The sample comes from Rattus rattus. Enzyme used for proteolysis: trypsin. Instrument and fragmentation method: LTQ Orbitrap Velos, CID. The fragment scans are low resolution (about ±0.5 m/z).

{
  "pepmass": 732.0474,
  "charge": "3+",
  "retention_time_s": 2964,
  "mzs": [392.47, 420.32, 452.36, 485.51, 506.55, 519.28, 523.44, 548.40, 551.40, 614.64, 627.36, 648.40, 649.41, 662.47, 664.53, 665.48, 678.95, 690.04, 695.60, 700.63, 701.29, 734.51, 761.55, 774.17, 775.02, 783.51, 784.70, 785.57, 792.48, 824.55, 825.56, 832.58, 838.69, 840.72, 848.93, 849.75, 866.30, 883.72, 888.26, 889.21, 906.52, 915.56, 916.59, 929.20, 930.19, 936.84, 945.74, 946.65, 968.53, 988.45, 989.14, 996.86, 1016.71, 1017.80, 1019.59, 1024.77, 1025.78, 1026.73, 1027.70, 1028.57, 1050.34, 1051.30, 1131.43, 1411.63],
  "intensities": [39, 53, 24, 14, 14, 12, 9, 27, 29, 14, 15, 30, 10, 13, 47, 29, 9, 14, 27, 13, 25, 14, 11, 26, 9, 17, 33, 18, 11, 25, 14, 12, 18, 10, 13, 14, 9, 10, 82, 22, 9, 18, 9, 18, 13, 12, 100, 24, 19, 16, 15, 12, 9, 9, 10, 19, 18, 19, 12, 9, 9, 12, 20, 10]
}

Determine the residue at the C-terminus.
Arginine (R).

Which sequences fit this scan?
  (itraq8)-DVEALTLYSDRYTTSR: 99%

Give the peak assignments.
{"627.36": "y5", "783.51": "y6", "774.17": "y13++", "838.69": "y14++", "888.26": "y15++", "420.32": "b1", "519.28": "b2", "648.40": "b3", "832.58": "b5", "1411.63": "b10", "784.70": "b11++", "866.30": "b12++", "701.29": "b4-H2O", "915.56": "b6-H2O", "392.47": "y6++ or a1", "649.41": "b3 iso1"}